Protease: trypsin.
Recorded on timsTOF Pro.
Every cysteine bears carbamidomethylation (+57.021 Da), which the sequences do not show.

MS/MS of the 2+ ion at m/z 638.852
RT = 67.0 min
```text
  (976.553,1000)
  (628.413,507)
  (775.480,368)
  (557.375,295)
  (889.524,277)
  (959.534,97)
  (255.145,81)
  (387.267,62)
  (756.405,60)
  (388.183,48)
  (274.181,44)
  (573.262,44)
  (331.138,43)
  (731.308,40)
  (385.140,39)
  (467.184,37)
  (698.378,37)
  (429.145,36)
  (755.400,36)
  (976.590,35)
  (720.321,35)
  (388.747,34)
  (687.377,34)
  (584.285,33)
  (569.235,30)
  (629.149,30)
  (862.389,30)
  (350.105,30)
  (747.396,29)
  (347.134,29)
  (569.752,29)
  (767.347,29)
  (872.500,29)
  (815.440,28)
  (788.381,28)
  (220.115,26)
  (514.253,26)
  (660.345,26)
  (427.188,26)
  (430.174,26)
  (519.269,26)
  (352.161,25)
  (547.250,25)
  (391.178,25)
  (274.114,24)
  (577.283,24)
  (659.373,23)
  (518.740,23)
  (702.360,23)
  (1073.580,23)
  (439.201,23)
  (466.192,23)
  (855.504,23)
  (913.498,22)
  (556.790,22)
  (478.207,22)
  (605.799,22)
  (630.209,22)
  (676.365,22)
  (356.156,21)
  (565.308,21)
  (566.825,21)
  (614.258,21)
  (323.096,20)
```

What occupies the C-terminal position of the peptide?
That is arginine (R).

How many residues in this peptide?
Residue count: 13.

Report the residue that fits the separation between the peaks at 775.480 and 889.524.
The spacing of 114.044 matches asparagine (N), whose residue mass is 114.043.

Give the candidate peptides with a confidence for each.
GSGVSNFAGLIVR 0.99

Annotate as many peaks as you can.
y3 387.27; b5 388.18; y5 557.38; y11(2+) 566.83; y6 628.41; b8 720.32; y7 775.48; y8-NH3 872.50; y8 889.52; y9-NH3 959.53; y9 976.55

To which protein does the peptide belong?
Receptor-type tyrosine-protein phosphatase kappa (ptprk, A0A6P6IWB1, Carassius auratus), residues 276 to 288; it is shared, with other genes numbering 50.

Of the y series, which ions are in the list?
y3, y5, y6, y7, y8, y9 and y11.

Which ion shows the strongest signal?
Peak at m/z 976.553, assigned y9: the last 9 residues (SNFAGLIVR), charge 1+.